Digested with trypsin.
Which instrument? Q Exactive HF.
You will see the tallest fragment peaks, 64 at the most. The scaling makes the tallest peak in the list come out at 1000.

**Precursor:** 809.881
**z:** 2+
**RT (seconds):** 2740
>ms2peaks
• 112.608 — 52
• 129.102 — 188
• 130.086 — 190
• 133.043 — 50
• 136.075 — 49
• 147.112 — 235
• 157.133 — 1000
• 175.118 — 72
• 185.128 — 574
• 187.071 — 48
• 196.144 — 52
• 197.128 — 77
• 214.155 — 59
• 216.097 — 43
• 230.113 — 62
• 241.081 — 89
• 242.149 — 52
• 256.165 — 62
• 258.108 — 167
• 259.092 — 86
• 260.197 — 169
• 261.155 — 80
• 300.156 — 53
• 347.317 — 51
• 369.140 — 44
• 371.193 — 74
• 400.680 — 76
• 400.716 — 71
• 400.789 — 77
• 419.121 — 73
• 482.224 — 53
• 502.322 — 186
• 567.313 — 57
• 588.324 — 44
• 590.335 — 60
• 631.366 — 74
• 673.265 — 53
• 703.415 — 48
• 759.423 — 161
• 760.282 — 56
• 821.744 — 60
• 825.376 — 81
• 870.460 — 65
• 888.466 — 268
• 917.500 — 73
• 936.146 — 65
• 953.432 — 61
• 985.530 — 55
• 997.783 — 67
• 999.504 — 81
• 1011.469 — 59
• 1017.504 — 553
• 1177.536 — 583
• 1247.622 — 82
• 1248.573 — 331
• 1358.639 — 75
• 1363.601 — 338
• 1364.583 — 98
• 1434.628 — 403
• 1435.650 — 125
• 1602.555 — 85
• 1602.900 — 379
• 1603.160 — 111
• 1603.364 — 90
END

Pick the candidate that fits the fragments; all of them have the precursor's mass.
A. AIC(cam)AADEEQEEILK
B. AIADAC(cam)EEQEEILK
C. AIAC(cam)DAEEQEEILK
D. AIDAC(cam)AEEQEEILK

AIADAC(cam)EEQEEILK, option B.

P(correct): 99%
Assigned peaks:
129.102: y1-H2O
130.086: y1-NH3
133.043: imm C(cam)
147.112: y1
157.133: a2
185.128: b2
187.071: internal AD
230.113: internal EQ-CO
241.081: internal EE-H2O
256.165: b3
258.108: internal EQ
259.092: internal EE
260.197: y2
300.156: internal IAD
371.193: b4
419.121: internal C(cam)EE
502.322: y4
631.366: y5
759.423: y6
870.460: y7-H2O
888.466: y7
999.504: y8-H2O
1017.504: y8
1177.536: y9
1248.573: y10
1363.601: y11
1434.628: y12